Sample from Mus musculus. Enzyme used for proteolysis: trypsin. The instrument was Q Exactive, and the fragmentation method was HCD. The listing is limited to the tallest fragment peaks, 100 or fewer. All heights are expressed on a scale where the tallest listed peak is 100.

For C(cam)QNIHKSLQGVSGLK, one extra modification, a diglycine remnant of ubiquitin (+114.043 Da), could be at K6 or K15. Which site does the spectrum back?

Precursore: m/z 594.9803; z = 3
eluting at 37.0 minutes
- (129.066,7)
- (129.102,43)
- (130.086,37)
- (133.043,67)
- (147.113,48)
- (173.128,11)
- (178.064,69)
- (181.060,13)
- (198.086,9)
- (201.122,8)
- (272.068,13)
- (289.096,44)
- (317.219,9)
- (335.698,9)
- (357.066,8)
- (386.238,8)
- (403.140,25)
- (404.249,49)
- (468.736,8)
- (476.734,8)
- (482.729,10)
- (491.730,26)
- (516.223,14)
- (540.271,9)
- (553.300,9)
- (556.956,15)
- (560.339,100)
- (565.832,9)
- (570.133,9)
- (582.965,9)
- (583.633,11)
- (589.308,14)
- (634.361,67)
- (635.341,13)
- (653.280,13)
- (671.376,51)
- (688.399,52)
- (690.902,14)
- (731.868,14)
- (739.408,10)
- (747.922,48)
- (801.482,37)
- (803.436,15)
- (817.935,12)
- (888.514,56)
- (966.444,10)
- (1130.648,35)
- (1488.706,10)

Judged by y6 at 560.339, y7 at 688.399 and y9 at 888.514, the fit is to K6 and not to K15. The peptide is C(cam)QNIHK(gg)SLQGVSGLK, with the modification on K6.

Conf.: very high
Peak assignments: 147.113 -> y1 +K, 317.219 -> y3 +GL, 404.249 -> y4 +S, 560.339 -> y6 +GV, 688.399 -> y7 +Q, 801.482 -> y8 +L, 888.514 -> y9 +S, 1130.648 -> y10 +K(gg), 565.832 -> y10²⁺, 634.361 -> y11²⁺ +H, 690.902 -> y12²⁺ +I, 747.922 -> y13²⁺ +N, 289.096 -> b2 +C(cam)Q, 403.140 -> b3 +N, 516.223 -> b4 +I, 653.280 -> b5 +H, 491.730 -> b7²⁺ +K(gg)S, 129.102 -> y1-H2O, 130.086 -> y1-NH3, 386.238 -> y4-H2O, 671.376 -> y7-NH3, 335.698 -> y7-H2O²⁺, 739.408 -> y13-NH3²⁺, 803.436 -> y14-NH3²⁺, 272.068 -> b2-NH3, 482.729 -> b7-H2O²⁺, 133.043 -> a1, 589.308 -> precursor-NH3³⁺, 173.128 -> internal SL-CO, 201.122 -> internal SL